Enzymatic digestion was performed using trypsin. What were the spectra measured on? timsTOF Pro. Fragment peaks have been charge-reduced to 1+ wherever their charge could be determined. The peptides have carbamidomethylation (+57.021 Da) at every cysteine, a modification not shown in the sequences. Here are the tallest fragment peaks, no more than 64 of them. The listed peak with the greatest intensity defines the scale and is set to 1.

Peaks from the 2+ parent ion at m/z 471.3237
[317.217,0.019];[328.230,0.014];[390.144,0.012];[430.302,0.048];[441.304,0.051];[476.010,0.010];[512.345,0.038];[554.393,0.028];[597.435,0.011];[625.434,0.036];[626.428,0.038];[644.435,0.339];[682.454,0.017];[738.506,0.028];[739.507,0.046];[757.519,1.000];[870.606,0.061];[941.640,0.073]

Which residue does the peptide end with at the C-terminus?
The residue is lysine (K).

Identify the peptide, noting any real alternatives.
ALLK(hib)ILGK - high

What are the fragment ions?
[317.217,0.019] [y3];[328.230,0.014] [n/a];[390.144,0.012] [n/a];[430.302,0.048] [y4];[441.304,0.051] [internal LLK(hib)];[476.010,0.010] [n/a];[512.345,0.038] [b4];[554.393,0.028] [internal LLK(hib)I];[597.435,0.011] [a5];[625.434,0.036] [b5];[626.428,0.038] [n/a];[644.435,0.339] [y5];[682.454,0.017] [n/a];[738.506,0.028] [b6];[739.507,0.046] [n/a];[757.519,1.000] [y6];[870.606,0.061] [y7];[941.640,0.073] [prec]

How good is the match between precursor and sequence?
Theoretical m/z = 471.3233, thus error = +0.8 ppm.

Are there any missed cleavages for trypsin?
Missed sites: 0.

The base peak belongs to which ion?
Identity of m/z 757.519: y6 - the last 6 residues (LKILGK), charge 1+.

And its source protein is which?
Choline transporter-like protein 4 (Slc44a4, Q91VA1), residues 687 to 694.